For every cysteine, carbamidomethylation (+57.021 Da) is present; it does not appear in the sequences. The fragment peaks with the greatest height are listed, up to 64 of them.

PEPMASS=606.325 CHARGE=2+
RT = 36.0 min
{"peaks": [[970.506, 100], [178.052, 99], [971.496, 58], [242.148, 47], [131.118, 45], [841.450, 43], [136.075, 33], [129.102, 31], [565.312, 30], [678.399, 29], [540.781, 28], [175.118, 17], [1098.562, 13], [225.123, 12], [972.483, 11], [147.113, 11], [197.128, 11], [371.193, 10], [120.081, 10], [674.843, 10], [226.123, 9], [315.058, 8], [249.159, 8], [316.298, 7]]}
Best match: LQEYINYLR
Assignment confidence: secure
Theoretical neutral mass: 1210.6346 Da
Bond coverage: 6 of 8
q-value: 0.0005
Source protein: Uncharacterized protein YqaR (yqaR, P45914)
Location: 106-114
Measured neutral mass: 1210.635 Da
Order taken from the database: N6-L8
Ion assignments:
Imm-Y: 136.075
y1: 175.118
b2-NH3: 225.123
b2: 242.148
b3: 371.193
y8-H2O(2+): 540.781
y4: 565.312
y5: 678.399
y6: 841.450
y7: 970.506
y8: 1098.562

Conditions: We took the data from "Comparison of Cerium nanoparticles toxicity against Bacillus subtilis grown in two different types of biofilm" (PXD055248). The biological source of the sample is Bacillus subtilis. Sample conditions: strain: NCIB3610. Protein cleavage by trypsin. Source instrument: Q Exactive.